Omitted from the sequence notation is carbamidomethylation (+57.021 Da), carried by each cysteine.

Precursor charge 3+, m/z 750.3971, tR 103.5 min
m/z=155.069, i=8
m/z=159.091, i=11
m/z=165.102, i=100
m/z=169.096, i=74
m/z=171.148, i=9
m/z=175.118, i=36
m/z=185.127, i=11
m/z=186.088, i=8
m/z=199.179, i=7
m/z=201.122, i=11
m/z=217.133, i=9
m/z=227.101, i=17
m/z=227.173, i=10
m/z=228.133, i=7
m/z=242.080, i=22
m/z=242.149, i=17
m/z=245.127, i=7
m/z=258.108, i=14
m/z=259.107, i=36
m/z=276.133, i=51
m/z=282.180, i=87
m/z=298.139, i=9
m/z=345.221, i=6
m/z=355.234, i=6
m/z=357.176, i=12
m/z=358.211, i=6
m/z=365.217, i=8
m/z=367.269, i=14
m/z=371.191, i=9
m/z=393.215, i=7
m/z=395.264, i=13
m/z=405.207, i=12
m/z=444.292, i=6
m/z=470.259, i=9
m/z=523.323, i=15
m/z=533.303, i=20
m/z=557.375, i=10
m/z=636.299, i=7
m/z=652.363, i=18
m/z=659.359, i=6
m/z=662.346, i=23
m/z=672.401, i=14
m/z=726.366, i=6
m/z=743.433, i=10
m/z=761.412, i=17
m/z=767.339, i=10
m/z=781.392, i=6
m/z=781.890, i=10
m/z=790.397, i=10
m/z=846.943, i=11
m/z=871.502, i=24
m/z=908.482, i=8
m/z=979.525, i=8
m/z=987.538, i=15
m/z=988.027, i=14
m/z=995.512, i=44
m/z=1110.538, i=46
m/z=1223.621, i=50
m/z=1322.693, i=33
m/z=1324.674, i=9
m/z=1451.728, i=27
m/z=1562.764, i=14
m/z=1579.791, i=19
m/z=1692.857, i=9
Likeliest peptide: FQPALLQEVIDSFVEKTER 99%
Mods: none; Calculated monoisotopic mass: 2248.1739 Da; Error: -2.0 ppm; Matched intensity: 69%; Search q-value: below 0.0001; Protein: Uncharacterized protein (NITMOv2_3627, A0A0K2GGQ6); Protein's organism: Nitrospira moscoviensis; Residues the ladder does not order: F1-Q2, P3-L5, T17-E18
What each peak is:
| m/z | ion |
|---|---|
| 169.10 | int. PA |
| 175.12 | y(1) |
| 185.13 | int. AL |
| 199.18 | int. LL-CO |
| 227.17 | int. LL |
| 242.15 | int. LQ |
| 258.11 | int. QE |
| 259.11 | b(2)-NH3 |
| 276.13 | b(2) |
| 282.18 | int. PAL |
| 355.23 | int. LLQ |
| 357.18 | int. QEV |
| 371.19 | int. LQE |
| 395.26 | int. PALL |
| 405.21 | y(3) |
| 470.26 | int. LQEV |
| 523.32 | int. PALLQ |
| 533.30 | y(4) |
| 652.36 | int. PALLQE |
| 662.35 | y(5) |
| 726.37 | y(12)++ |
| 761.41 | y(6) |
| 781.39 | y(13)-H2O++ |
| 781.89 | y(13)-NH3++ |
| 790.40 | y(13)++ |
| 846.94 | y(14)++ |
| 908.48 | y(7) |
| 987.54 | y(17)++ |
| 995.51 | y(8) |
| 1110.54 | y(9) |
| 1223.62 | y(10) |
| 1322.69 | y(11) |
| 1324.67 | b(12)-NH3 |
| 1451.73 | y(12) |
| 1562.76 | y(13)-NH3 |
| 1579.79 | y(13) |
| 1692.86 | y(14) |

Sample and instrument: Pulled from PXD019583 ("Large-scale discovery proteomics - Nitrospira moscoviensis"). The sample material stems from Nitrospira moscoviensis. Sample details: run type: fraction series; strain: M-1; genome: NZ_CP011801.1; material: cells; medium: NOB mineral salts medium with nitrite; setting: membrane bioreactor, steady state; extract: soluble protein fraction, high pH reversed-phase fractionated; fraction: high pH fraction 8. Proteins were cut into peptides with trypsin. Measured on Q Exactive.